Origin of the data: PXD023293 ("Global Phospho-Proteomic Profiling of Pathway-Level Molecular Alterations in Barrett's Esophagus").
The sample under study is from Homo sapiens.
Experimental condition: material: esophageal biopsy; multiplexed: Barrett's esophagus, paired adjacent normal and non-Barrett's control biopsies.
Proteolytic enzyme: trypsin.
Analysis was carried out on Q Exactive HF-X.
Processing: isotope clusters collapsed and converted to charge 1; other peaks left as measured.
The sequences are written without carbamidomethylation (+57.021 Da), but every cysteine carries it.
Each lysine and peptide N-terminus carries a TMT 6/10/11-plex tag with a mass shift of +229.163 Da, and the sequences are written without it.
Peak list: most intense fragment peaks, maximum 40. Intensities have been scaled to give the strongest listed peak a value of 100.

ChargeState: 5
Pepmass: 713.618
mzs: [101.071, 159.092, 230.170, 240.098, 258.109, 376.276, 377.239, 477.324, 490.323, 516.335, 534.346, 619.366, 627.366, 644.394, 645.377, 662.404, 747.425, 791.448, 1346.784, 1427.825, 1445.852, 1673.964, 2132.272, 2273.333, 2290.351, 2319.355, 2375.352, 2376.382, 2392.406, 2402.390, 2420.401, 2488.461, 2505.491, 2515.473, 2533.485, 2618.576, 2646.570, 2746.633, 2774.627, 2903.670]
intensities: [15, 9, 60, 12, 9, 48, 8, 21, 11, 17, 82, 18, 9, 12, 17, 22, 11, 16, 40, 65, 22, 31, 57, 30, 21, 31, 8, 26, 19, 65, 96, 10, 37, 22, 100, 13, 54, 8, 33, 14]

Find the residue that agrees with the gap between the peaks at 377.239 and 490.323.
gap=113.084; residue=leucine or isoleucine (L/I); residue mass=113.084

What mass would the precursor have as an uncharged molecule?
That works out to 3563.054 Da: (m/z − 1.00728) × 5.

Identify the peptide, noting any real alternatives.
* FLEQQNKVLDTKWTLLQEQGTK (99%)

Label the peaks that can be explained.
{"376.276": "y1", "477.324": "y2", "534.346": "y3", "662.404": "y4", "791.448": "y5", "377.239": "b1", "490.323": "b2", "619.366": "b3", "747.425": "b4", "1346.784": "b7", "1445.852": "b8", "1673.964": "b10", "2132.272": "b12", "516.335": "y3-H2O", "644.394": "y4-H2O", "645.377": "y4-NH3", "2402.390": "b14-NH3", "2515.473": "b15-NH3", "240.098": "internal-EQ-H2O", "258.109": "internal-EQ", "101.071": "immonium Q", "159.092": "immonium W", "230.170": "cleaved tag"}

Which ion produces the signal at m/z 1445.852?
Ion b8 is the peak at m/z 1445.852: the first 8 residues (FLEQQNKV), charge 1+.

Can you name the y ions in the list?
y1, y2, y3, y4 and y5.

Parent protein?
Keratin, type II cytoskeletal 5 (KRT5, P13647), residues 188 to 209 (not unique: other genes encoding it, 2).